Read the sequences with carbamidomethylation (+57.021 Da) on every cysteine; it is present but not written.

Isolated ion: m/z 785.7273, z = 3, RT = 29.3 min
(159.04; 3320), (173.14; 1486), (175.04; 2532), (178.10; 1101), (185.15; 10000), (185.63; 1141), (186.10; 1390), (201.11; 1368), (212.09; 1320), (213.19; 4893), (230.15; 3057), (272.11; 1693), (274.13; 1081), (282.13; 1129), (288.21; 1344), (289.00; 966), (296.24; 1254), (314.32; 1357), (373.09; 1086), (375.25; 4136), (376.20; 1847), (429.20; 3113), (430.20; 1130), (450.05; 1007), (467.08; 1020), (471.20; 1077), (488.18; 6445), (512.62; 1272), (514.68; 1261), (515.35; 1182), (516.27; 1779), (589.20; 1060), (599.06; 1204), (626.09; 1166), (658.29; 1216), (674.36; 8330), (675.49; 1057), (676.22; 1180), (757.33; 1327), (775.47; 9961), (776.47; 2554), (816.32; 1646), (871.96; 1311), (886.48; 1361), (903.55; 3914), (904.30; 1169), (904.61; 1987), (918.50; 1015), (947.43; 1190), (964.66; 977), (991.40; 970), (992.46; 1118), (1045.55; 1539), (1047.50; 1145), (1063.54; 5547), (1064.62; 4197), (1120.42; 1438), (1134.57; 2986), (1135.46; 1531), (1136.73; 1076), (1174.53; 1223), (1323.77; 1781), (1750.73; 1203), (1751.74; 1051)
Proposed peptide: VLYTKPTDDSTACQTWLTVR
Match confidence: very strong
Calculated monoisotopic mass: 2354.1576 Da | Precursor error: +1.0 ppm | Explained intensity: 60% | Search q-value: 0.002 | Species: Chlamydomonas reinhardtii | Residues the ladder does not order: V1-L2, Y3-K5, P6-D8, D9-T11
What each peak is:
* 185.15 = a2
* 775.47 = y6
* 674.36 = y5
* 488.18 = y4
* 1063.54 = y8
* 213.19 = b2
* 1064.62 = y8 M+1
* 375.25 = y3
* 903.55 = y7
* 159.04 = imm(W)
* 1134.57 = y9
* 776.47 = y6 M+1
* 175.04 = y1
* 1045.55 = y8-18
* 1135.46 = y9 M+1
* 886.48 = y7-17
* 757.33 = y6-18
* 1750.73 = y15
* 274.13 = y2
* 471.20 = y4-17
* 675.49 = y5 M+1
* 1751.74 = y15 M+1
* 918.50 = b8
* 991.40 = b17^2+

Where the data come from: Sample from Chlamydomonas reinhardtii. Sample conditions: material: cells; genotype: expressing Venus-3xFLAG-tagged chloroplast protein; treatment: anti-FLAG affinity purification; medium: TP medium, air bubbling, 150 umol photons m-2 s-1 light; extract: FLAG pull-down eluate, in-gel tryptic digest. Proteins were proteolysed with trypsin. Instrument of acquisition: Orbitrap Fusion Lumos. MS2 resolution: low (0.5 m/z tolerance).